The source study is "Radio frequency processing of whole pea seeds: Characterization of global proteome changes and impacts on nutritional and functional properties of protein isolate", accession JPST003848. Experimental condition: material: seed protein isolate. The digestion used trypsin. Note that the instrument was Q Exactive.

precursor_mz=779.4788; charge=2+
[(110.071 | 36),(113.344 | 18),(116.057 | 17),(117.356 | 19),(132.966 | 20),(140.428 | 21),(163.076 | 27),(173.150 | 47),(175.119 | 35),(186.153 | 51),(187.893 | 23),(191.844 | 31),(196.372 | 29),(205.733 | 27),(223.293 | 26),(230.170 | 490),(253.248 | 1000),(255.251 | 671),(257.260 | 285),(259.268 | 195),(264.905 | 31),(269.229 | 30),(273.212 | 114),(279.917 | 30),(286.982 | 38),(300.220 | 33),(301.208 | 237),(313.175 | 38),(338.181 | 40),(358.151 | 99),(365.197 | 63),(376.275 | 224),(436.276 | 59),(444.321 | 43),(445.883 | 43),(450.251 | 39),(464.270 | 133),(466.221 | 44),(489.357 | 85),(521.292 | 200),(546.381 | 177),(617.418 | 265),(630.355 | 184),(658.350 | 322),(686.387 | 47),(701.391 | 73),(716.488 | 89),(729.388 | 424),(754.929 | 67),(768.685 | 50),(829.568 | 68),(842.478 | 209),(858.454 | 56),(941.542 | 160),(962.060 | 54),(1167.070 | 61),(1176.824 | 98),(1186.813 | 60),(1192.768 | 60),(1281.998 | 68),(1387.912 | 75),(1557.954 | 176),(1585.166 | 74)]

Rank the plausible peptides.
[TMT6plex]-AYGHALVAGIK[TMT6plex]
P(correct): 0.99

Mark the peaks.
376.275 = y1 +K[TMT6plex], 489.357 = y2 +I, 546.381 = y3 +G, 617.418 = y4 +A, 716.488 = y5 +V, 829.568 = y6 +L, 301.208 = b1 +[TMT6plex]-A, 464.270 = b2 +Y, 521.292 = b3 +G, 658.350 = b4 +H, 729.388 = b5 +A, 365.197 = b5++, 842.478 = b6 +L, 941.542 = b7 +V, 273.212 = a1, 436.276 = a2, 630.355 = a4, 701.391 = a5, 1557.954 = p, 358.151 = internal YGH, 110.071 = imm H, 230.170 = whole tag